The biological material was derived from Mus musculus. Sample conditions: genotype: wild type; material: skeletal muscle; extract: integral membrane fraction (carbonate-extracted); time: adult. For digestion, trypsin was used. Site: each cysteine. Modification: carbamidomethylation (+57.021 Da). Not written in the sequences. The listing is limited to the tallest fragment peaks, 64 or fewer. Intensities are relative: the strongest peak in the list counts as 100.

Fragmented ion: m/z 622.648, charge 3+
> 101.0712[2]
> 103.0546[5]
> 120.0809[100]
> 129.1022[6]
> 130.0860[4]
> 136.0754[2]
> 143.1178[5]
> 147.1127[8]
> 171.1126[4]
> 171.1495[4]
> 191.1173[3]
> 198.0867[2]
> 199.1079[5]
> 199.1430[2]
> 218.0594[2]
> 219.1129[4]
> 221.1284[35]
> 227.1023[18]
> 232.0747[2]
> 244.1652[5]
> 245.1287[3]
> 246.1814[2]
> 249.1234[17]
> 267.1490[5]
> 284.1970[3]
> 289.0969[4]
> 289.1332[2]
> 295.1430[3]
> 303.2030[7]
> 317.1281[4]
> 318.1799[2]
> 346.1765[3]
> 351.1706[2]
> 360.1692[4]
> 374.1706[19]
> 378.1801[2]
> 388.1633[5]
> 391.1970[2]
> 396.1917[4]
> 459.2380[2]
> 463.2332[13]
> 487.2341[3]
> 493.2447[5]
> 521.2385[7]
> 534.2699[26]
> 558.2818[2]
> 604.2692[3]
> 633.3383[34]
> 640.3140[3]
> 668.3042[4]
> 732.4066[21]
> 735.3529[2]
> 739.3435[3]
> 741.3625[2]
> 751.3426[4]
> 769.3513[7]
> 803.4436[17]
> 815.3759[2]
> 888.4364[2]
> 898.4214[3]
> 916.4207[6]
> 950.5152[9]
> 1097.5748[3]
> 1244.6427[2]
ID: TFFPEFFFAVVACGVK (0.99)
PTMs: only the fixed ones; Elemental formula: C93H128N18O21S; Calculated monoisotopic mass: 1864.9222 Da; Bonds covered: 14 of 15; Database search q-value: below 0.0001; Protein match: Dehydrogenase/reductase SDR family member 7C (Dhrs7c, Q8CHS7); Protein positions: 287-302
Fragment assignments:
> 101.0712[2] <n/a>
> 103.0546[5] <n/a>
> 120.0809[100] <imm(F)>
> 129.1022[6] <y1-H2O>
> 130.0860[4] <y1-NH3>
> 136.0754[2] <n/a>
> 143.1178[5] <internal AV-CO>
> 147.1127[8] <y1>
> 171.1126[4] <internal AV>
> 171.1495[4] <internal VV-CO>
> 191.1173[3] <internal FA-CO>
> 198.0867[2] <n/a>
> 199.1079[5] <internal PE-CO>
> 199.1430[2] <internal VV>
> 218.0594[2] <internal CG>
> 219.1129[4] <internal FA>
> 221.1284[35] <a2>
> 227.1023[18] <internal PE>
> 232.0747[2] <internal AC>
> 244.1652[5] <n/a>
> 245.1287[3] <internal FP>
> 246.1814[2] <y2>
> 249.1234[17] <b2>
> 267.1490[5] <internal FF-CO>
> 284.1970[3] <n/a>
> 289.0969[4] <internal ACG>
> 289.1332[2] <n/a>
> 295.1430[3] <internal FF>
> 303.2030[7] <y3>
> 317.1281[4] <internal CGV>
> 318.1799[2] <internal FAV>
> 346.1765[3] <n/a>
> 351.1706[2] <n/a>
> 360.1692[4] <n/a>
> 374.1706[19] <internal FPE>
> 378.1801[2] <b3-H2O>
> 388.1633[5] <internal VACG>
> 391.1970[2] <n/a>
> 396.1917[4] <b3>
> 459.2380[2] <n/a>
> 463.2332[13] <y4>
> 487.2341[3] <n/a>
> 493.2447[5] <b4>
> 521.2385[7] <internal FFPE>
> 534.2699[26] <y5>
> 558.2818[2] <n/a>
> 604.2692[3] <n/a>
> 633.3383[34] <y6>
> 640.3140[3] <n/a>
> 668.3042[4] <internal PEFFF>
> 732.4066[21] <y7>
> 735.3529[2] <n/a>
> 739.3435[3] <internal PEFFFA>
> 741.3625[2] <a6>
> 751.3426[4] <b6-H2O>
> 769.3513[7] <b6>
> 803.4436[17] <y8>
> 815.3759[2] <n/a>
> 888.4364[2] <n/a>
> 898.4214[3] <b7-H2O>
> 916.4207[6] <b7>
> 950.5152[9] <y9>
> 1097.5748[3] <y10>
> 1244.6427[2] <y11>